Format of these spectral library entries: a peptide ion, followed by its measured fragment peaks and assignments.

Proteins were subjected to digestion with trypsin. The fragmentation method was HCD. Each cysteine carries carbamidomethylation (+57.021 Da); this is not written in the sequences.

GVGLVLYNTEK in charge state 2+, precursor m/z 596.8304
129.102|1000 a2
130.065|208
136.076|536 immonium Y
143.118|236
147.113|232 y1
147.583|131
156.077|169
157.097|258 b2
157.828|118
170.060|232
171.734|107
213.580|128
214.118|510 b3
225.098|443
225.160|156
231.384|124
235.081|176
253.093|292
256.157|113
270.182|182 int. VGL
299.207|275
377.204|176 y3
381.252|125
411.442|121
491.245|157 y4
530.576|146
616.361|167
654.312|404 y5
767.394|414 y6
826.506|292
866.466|418 y7
939.600|158
1036.555|218 y9
1100.647|142
How sure: 0.99

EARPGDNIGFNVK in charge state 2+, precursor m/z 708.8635
147.112|803 y1
177.102|155 int. GF-CO
186.124|187
205.097|110 int. GF
246.181|430 y2
262.117|186 int. FN
319.139|159 int. GFN
343.197|111 y3-NH3
357.188|324 b3
360.225|255 y3
413.213|86
427.183|115
455.725|246 b9(2+)
507.292|83 y4
529.258|152 b10(2+)
564.310|162 y5
586.278|136 b11(2+)
626.288|538 b6
627.301|80 b12-NH3(2+)
635.818|96 b12(2+)
636.313|107
644.343|195 y12(2+)
699.861|288 precursor-H2O(2+)
740.330|450 b7
791.433|117 y7
825.422|260 a8
853.417|322 b8
873.467|81
910.436|771 b9
1029.509|401 a10
1039.487|80 b10-H2O
1057.504|637 b10
1060.542|248 y10
1073.582|91
1143.540|224
1144.566|94
1153.538|127 b11-H2O
1171.549|1000 b11
1242.619|503 a12
1270.623|198 b12
How sure: 0.99

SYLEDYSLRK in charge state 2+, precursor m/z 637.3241
136.075|179 immonium Y
143.118|75
147.113|54 y1
173.129|39
175.119|47
178.086|42
200.103|28
215.138|103 int. LE-CO
223.107|1000 a2
243.133|61 int. LE
245.075|28 int. ED
249.161|28
251.103|414 b2
288.256|24
303.213|30 y2
358.160|52 int. LED
364.188|33 b3
423.219|50
440.220|26
455.734|33 y7(2+)
503.331|59 y4
512.277|78 y8(2+)
538.302|60
539.294|34
553.303|31
653.326|64
666.391|261 y5
764.389|27 y6-NH3
781.416|277 y6
782.408|149
783.399|43
892.452|58 y7-H2O
893.433|38 y7-NH3
895.448|80
910.461|412 y7
912.479|64
972.444|34
975.512|31
1023.543|392 y8
1197.645|36
How sure: 0.99